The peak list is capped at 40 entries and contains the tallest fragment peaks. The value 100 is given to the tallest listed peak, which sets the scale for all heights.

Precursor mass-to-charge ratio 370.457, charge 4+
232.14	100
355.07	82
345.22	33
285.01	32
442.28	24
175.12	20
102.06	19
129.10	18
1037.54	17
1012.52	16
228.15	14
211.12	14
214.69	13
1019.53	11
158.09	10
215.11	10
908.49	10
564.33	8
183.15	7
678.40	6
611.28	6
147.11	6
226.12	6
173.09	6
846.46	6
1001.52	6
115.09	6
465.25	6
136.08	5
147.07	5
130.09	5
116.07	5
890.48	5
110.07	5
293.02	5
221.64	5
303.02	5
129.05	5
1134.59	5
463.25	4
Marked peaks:
* 175.12 = y1 +R
* 232.14 = y2 +G
* 345.22 = y3 +I
* 442.28 = y4 +P
* 221.64 = y4^2+
* 228.15 = b2 +AR
* 678.40 = b6
* 908.49 = b8 +TE
* 1037.54 = b9 +E
* 1134.59 = b10 +P
* 158.09 = y1-17
* 215.11 = y2-17
* 211.12 = b2-17
* 890.48 = b8-18
* 1019.53 = b9-18
* 226.12 = PQ internal
* 102.06 = Imm-E
Hits: {"ARPKPQTEEPIGR": 0.99}
Formula: C63H107N21O20
Theoretical neutral mass: 1477.8001 Da
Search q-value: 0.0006
Stretches of unproven order: A1-R2, P3-Q6, T7-E8

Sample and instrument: Taxon: Nicotiana benthamiana. Experimental condition: material: leaf; extract: streptavidin-enriched biotinylated proteins; treatment: biotin labelling; method: Q Exactive HF, top7; pooled peak list. The protease used was trypsin. Fragments with a clear isotope pattern were recalculated as singly charged ions.